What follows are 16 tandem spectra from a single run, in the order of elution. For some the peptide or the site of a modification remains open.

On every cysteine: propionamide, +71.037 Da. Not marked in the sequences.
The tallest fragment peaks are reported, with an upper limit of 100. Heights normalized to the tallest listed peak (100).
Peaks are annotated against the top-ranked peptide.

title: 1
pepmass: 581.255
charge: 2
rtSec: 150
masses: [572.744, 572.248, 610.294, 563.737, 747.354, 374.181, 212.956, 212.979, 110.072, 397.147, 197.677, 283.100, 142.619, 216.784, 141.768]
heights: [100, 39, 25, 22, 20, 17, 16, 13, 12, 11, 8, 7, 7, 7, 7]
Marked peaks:
- 610.29: y5
- 747.35: y6 +H
- 374.18: y6 2+
- 283.10: b3-NH3
- 397.15: b4-H2O
- 572.25: parent-H2O 2+
- 572.74: parent-NH3 2+
- 110.07: imm. H
Leading candidate: QGNDHGSQYR
P(correct): 60%

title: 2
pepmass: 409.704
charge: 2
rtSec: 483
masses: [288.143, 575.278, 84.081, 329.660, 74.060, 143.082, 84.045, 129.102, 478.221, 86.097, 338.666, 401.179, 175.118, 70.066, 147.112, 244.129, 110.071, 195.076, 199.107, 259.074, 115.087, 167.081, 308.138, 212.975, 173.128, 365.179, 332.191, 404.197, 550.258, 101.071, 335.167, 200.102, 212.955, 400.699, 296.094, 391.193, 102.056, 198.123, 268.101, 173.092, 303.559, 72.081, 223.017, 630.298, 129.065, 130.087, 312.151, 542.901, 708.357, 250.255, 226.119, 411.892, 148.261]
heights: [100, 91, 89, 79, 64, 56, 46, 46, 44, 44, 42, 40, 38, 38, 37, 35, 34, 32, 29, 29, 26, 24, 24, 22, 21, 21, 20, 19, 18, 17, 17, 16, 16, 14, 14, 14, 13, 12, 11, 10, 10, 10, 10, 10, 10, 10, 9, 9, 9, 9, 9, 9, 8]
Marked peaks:
- 175.12: y1 +R
- 391.19: y3 +SE
- 478.22: y4 +S
- 575.28: y5 +P
- 288.14: y5 2+
- 338.67: y6 2+ +T
- 143.08: b2 +AA
- 244.13: b3 +T
- 329.66: y6-H2O 2+
- 365.18: y7-H2O 2+
- 226.12: b3-H2O
- 115.09: a2
- 400.70: parent-H2O 2+
- 173.09: int. AT
- 199.11: int. TP
- 70.07: imm. P
- 74.06: imm. T
- 84.05: imm. E-H2O
- 102.06: imm. E
Leading candidate: AATPSSER
P(correct): 95%

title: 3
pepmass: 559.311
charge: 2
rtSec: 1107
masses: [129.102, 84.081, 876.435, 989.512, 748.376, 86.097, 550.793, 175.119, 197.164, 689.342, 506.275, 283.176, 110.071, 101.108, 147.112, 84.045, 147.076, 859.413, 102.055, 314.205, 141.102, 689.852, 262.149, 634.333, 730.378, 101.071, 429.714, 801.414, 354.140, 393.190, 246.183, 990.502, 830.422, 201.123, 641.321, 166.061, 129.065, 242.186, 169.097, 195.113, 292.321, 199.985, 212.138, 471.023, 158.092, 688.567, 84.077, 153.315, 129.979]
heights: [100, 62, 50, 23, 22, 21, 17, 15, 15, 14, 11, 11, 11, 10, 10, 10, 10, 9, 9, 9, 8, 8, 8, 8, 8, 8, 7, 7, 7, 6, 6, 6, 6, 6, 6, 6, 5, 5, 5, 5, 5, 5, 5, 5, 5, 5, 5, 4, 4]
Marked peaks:
- 175.12: y1 +R
- 262.15: y2 +S
- 393.19: y3 +M
- 506.28: y4 +L
- 634.33: y5 +Q
- 748.38: y6 +N
- 876.44: y7 +Q
- 989.51: y8 +I
- 242.19: b2 +KI
- 158.09: y1-NH3
- 859.41: y7-NH3
- 429.71: y7-H2O 2+
- 101.11: a1
- 550.79: parent-NH3 2+
- 84.05: imm. Q-NH3
- 84.08: imm. K-NH3
- 86.10: imm. L/I
- 101.07: imm. Q
Leading candidate: KIQNQLMSR
P(correct): 99%

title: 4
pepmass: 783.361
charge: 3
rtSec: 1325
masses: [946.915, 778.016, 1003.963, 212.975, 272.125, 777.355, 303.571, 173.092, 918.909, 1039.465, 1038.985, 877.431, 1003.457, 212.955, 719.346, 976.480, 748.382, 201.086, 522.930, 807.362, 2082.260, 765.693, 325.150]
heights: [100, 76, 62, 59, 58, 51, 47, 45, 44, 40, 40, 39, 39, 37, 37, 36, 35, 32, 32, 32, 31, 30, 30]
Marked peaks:
- 748.38: y6
- 877.43: y7 +E
- 976.48: y8 +V
- 946.92: y17 2+
- 1003.46: y18 2+ +L
- 1038.99: y19 2+ +A
- 201.09: b2 +EA
- 272.13: b3 +A
- 325.15: b4-H2O
- 719.35: b8-H2O
- 173.09: a2
- 777.36: parent-H2O 3+
- 1003.96: y18 2+ 13C
Leading candidate: EAAALGSHGSCSTEVEKDTQEK
P(correct): 90%

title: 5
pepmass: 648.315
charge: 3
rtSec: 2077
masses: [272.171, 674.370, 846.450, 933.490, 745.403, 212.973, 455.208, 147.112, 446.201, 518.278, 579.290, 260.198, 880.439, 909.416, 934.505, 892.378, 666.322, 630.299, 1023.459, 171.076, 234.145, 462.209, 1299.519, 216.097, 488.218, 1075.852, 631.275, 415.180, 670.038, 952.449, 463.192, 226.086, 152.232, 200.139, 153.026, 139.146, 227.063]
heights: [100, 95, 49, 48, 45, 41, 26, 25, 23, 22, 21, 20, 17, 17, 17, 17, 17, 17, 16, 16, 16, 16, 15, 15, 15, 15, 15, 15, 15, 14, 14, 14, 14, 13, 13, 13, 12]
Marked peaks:
- 147.11: y1 +K
- 260.20: y2 +I
- 518.28: y4 +EE
- 674.37: y6 +GV
- 745.40: y7 +A
- 846.45: y8 +T
- 933.49: y9 +S
- 579.29: b5
- 666.32: b6 +S
- 909.42: b8 +QD
- 455.21: b8 2+
- 630.30: y12-H2O 2+
- 226.09: b2-H2O
- 227.06: b2-NH3
- 462.21: b4-H2O
- 463.19: b4-NH3
- 892.38: b8-NH3
- 446.20: b8-H2O 2+
- 216.10: a2
- 415.18: int. GVEE
Leading candidate: QDVHVSQDTSTAGVEEIK
P(correct): 99%

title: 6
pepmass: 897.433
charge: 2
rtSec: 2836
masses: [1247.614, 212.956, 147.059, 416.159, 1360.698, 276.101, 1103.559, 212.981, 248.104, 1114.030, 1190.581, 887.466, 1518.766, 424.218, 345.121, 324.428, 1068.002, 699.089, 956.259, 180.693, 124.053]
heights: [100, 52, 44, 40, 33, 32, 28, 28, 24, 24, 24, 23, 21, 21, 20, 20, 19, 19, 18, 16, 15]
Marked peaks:
- 1103.56: y10
- 1190.58: y11 +S
- 1247.61: y12 +G
- 1360.70: y13 +L
- 1518.77: y15 +SA
- 276.10: b2 +CT
- 345.12: b3-H2O
- 416.16: b4-H2O
- 147.06: a1
- 248.10: a2
Leading candidate: CTSALGSSEVEEAAQLK
P(correct): 90%

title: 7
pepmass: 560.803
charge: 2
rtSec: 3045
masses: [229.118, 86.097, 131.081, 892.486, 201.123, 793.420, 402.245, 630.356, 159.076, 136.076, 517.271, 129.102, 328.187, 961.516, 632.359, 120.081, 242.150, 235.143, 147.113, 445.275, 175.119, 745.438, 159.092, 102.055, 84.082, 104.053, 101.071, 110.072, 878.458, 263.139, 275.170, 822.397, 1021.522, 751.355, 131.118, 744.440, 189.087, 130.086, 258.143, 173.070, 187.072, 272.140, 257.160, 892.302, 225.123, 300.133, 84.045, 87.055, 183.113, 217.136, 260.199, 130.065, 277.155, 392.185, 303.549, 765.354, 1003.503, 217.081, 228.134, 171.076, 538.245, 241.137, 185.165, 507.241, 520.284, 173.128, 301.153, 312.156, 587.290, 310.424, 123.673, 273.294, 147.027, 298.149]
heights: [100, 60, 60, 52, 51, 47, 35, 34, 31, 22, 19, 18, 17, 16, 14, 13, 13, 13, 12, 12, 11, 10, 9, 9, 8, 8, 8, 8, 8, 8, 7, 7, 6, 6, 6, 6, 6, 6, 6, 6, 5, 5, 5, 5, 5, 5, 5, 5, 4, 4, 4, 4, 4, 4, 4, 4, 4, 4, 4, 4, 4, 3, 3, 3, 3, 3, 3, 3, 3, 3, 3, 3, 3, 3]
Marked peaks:
- 175.12: y1 +R
- 402.25: y4 +GGI
- 517.27: y5 +D
- 630.36: y6 +L
- 793.42: y7 +Y
- 892.49: y8 +V
- 1021.52: y9 +E
- 229.12: b2 +VE
- 328.19: b3 +V
- 201.12: a2
- 228.13: int. GGI
- 235.14: int. VY-CO
- 263.14: int. VY
- 277.16: int. YL
- 84.05: imm. E-H2O
- 86.10: imm. L/I
- 102.06: imm. E
- 136.08: imm. Y
Leading candidate: VEVYLDGGIR
P(correct): 99%

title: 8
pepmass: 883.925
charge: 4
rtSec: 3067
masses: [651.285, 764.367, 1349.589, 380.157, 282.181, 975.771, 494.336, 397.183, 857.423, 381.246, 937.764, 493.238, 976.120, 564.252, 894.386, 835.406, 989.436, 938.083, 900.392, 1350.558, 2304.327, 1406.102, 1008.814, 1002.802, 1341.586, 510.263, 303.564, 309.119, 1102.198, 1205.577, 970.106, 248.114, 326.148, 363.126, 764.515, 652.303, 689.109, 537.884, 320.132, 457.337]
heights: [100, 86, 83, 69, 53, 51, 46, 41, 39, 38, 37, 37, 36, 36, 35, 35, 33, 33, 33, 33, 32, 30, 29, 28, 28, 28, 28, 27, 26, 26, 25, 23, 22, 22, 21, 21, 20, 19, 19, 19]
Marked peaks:
- 564.25: y4
- 651.29: y5 +S
- 764.37: y6 +L
- 835.41: y7 +A
- 1205.58: y11
- 989.44: y17 2+
- 1349.59: y24 2+
- 937.76: y25 3+ +I
- 1102.20: y30 3+
- 326.15: b3 +NNP
- 397.18: b4 +A
- 510.26: b5 +I
- 857.42: b24 3+
- 309.12: b3-NH3
- 380.16: b4-NH3
- 493.24: b5-NH3
- 282.18: int. PAI
- 381.25: int. PAIV
- 494.34: int. PAIVI
Leading candidate: NNPAIVIIGNNGQIHYDHQNDGANQALSSCQR
P(correct): 90%

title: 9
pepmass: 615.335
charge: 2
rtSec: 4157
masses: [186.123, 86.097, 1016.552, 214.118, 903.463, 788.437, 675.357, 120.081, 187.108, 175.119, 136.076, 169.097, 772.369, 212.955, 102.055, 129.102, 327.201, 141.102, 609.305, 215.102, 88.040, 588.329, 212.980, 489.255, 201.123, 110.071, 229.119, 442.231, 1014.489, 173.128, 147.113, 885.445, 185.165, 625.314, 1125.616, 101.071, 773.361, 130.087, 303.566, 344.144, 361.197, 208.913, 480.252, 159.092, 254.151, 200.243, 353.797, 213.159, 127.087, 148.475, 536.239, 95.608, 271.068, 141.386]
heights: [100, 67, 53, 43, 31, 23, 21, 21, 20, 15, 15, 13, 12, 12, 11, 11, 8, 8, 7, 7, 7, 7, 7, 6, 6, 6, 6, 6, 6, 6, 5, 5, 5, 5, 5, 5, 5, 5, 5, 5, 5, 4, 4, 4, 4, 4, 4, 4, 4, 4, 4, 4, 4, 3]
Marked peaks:
- 175.12: y1 +R
- 361.20: y2 +W
- 489.26: y3 +Q
- 588.33: y4 +V
- 675.36: y5 +S
- 788.44: y6 +L
- 903.46: y7 +D
- 1016.55: y8 +L
- 214.12: b2 +NV
- 327.20: b3 +L
- 442.23: b4 +D
- 885.45: y7-H2O
- 625.31: b6-NH3
- 186.12: a2
- 169.10: int. SV-H2O
- 173.13: int. LS-CO
- 185.17: int. VL-CO
- 187.11: int. SV
- 201.12: int. LS
- 213.16: int. VL
- 229.12: int. LD
- 86.10: imm. L/I
- 88.04: imm. D
- 101.07: imm. Q
- 159.09: imm. W
Leading candidate: NVLDLSVQWR
P(correct): 99%

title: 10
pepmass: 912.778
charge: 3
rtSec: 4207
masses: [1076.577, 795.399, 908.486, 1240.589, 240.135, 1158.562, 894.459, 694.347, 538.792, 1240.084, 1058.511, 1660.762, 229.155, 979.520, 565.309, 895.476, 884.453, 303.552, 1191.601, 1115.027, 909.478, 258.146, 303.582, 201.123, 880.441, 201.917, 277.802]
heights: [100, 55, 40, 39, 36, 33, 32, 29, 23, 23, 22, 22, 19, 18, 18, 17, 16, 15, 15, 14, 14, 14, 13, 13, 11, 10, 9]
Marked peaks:
- 565.31: y4
- 694.35: y5 +E
- 795.40: y6 +T
- 908.49: y7 +L
- 979.52: y8 +A
- 1076.58: y9 +P
- 538.79: y9 2+
- 1191.60: y10 +D
- 1058.51: y18 2+
- 1158.56: y20 2+ +SL
- 1240.08: y21 2+ +Y
- 258.15: b3 +GSI
- 1660.76: b15
- 240.14: b3-H2O
- 201.12: int. SI
- 1240.59: y21 2+ 13C
Leading candidate: GSIYSLNEGYAKDFDPALTEYVQR
P(correct): 90%

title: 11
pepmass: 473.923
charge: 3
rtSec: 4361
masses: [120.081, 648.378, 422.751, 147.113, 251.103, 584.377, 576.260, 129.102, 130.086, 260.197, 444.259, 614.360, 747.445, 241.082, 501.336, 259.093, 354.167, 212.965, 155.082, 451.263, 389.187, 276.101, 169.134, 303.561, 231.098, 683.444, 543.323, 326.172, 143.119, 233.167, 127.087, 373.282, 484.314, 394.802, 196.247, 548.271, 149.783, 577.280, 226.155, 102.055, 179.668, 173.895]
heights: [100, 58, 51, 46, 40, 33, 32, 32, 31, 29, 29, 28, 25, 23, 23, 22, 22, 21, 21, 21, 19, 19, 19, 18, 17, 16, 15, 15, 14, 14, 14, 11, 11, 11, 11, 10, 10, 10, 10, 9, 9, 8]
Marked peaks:
- 147.11: y1 +K
- 260.20: y2 +L
- 373.28: y3 +I
- 501.34: y4 +Q
- 648.38: y5 +M(+15.99)
- 747.45: y6 +V
- 422.75: y7 2+ +P
- 451.26: y8 2+ +G
- 259.09: b2 +EE
- 576.26: b5 +IFG
- 129.10: y1-H2O
- 130.09: y1-NH3
- 484.31: y4-NH3
- 584.38: y5-CH4SO
- 683.44: y6-CH4SO
- 241.08: b2-H2O
- 354.17: b3-H2O
- 102.06: a1
- 231.10: a2
- 548.27: a5
- 127.09: int. GP-CO
- 155.08: int. GP
- 276.10: int. M(+15.99)Q
- 389.19: int. M(+15.99)QI
- 120.08: imm. F
Leading candidate: EEIFGPVM(+15.99)QILK
P(correct): 99%

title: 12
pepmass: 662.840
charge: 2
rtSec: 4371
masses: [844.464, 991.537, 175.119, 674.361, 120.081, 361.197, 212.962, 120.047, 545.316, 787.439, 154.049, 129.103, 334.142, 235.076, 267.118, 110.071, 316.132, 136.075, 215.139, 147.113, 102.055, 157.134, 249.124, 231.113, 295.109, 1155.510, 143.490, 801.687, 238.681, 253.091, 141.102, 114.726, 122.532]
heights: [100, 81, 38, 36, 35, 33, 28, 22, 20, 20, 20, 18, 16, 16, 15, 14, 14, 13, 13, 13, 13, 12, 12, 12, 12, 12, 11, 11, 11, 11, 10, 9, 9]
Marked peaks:
- 175.12: y1 +R
- 361.20: y2 +W
- 545.32: y4 +AI
- 674.36: y5 +E
- 787.44: y6 +L
- 844.46: y7 +G
- 991.54: y8 +F
- 334.14: b3 +VSM(+15.99)
- 316.13: b3-H2O
- 235.08: int. SM(+15.99)
- 267.12: int. M(+15.99)F-CO
- 295.11: int. M(+15.99)F
- 102.06: imm. E
- 120.08: imm. F
Leading candidate: VSM(+15.99)FGLEAIWR
P(correct): 99%

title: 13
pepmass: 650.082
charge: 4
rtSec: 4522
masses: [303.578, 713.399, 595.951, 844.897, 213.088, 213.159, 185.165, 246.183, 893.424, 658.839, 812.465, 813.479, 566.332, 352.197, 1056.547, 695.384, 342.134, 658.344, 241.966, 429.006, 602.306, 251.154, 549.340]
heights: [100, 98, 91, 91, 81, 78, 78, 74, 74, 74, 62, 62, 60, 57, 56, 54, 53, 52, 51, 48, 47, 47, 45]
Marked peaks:
- 246.18: y2 +VK
- 658.34: y12 2+
- 844.90: y15 2+ +DEE
- 893.42: y16 2+ +P
- 595.95: y16 3+
- 352.20: b3 +TIH
- 566.33: b5 +LT
- 713.40: b6 +F
- 812.47: b7 +V
- 695.38: b6-H2O
- 213.09: int. PD
- 658.84: y12 2+ 13C
Leading candidate: TIHLTFVPDEEIGGHQGMELFVK
P(correct): 90%

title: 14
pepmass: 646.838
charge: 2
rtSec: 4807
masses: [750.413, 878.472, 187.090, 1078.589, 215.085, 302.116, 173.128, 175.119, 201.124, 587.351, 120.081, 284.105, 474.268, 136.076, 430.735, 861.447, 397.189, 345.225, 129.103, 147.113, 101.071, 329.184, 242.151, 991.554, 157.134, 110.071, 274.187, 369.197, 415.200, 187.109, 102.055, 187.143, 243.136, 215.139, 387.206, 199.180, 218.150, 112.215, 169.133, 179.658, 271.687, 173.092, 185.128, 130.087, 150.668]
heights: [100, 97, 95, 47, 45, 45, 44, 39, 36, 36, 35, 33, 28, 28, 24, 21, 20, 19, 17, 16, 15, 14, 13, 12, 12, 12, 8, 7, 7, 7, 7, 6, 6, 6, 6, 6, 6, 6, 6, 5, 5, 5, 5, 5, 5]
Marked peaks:
- 175.12: y1 +R
- 474.27: y4 +TTP
- 587.35: y5 +L
- 991.55: y9
- 302.12: b2 +WD
- 284.11: b2-H2O
- 242.15: int. VAA
- 136.08: imm. Y
Leading candidate: WDYVAALTTPR
P(correct): 90%

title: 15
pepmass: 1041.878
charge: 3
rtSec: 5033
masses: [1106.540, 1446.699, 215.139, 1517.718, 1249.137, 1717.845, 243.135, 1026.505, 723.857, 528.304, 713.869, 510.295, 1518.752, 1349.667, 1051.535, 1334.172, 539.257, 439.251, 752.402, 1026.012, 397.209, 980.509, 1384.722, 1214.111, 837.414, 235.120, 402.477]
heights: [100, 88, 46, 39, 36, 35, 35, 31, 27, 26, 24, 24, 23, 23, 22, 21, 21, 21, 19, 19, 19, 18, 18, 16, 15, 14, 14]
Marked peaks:
- 539.26: y5
- 1106.54: y10
- 1349.67: y12 +GW
- 1446.70: y13 +P
- 723.86: y13 2+
- 1517.72: y14 +A
- 1717.85: y16 +TV
- 1026.01: y19 2+ +PHV
- 1249.14: y23 2+
- 1334.17: y25 2+ +AV
- 1384.72: y26 2+ +T
- 243.14: b2 +EL
- 528.30: b5 +LTA
- 439.25: b4-H2O
- 510.30: b5-H2O
- 215.14: a2
- 235.12: int. PH
- 1026.51: y19 2+ 13C
Leading candidate: ELLTAVAEVFPHVTVAPGWPEEVLGSGYR
P(correct): 90%

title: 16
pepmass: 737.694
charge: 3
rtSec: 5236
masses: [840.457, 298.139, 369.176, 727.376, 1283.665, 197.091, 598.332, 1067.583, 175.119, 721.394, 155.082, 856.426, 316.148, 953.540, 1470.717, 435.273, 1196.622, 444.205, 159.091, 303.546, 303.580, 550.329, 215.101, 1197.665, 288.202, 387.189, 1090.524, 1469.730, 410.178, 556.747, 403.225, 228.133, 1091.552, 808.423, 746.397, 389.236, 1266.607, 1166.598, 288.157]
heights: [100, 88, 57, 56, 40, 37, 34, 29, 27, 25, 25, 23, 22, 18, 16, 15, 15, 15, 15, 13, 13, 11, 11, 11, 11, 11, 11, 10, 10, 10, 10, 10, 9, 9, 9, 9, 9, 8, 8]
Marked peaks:
- 175.12: y1 +R
- 288.20: y2 +L
- 435.27: y3 +F
- 598.33: y4 +Y
- 727.38: y5 +E
- 840.46: y6 +L
- 953.54: y7 +I
- 1067.58: y8 +N
- 1196.62: y9 +E
- 1283.67: y10 +S
- 1469.73: y11 +W
- 215.10: b2 +(+42.01)-TA
- 316.15: b3 +T
- 387.19: b4 +A
- 444.21: b5 +G
- 1266.61: y10-NH3
- 197.09: b2-H2O
- 298.14: b3-H2O
- 369.18: b4-H2O
- 288.16: a3
- 155.08: int. GP
- 228.13: int. NI
- 159.09: imm. W
Leading candidate: (+42.01)-TATAGGPGSWSENILEYFLR
P(correct): 99%

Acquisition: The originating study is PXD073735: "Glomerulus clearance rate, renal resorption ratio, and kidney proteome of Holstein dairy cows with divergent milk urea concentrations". organism=Bos taurus. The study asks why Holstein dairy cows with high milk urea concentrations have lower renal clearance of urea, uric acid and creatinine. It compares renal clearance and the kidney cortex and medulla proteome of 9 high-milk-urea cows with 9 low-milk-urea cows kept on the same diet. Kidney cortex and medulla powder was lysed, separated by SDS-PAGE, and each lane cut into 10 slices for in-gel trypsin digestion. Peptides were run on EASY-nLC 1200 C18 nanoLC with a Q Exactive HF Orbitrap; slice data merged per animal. Recorded for this sample: strain: German Holstein; material: kidney cortex and medulla; medium: total mixed ration, 15% crude protein. Digestion enzyme: trypsin. The experiment used Q Exactive HF as its mass spectrometer.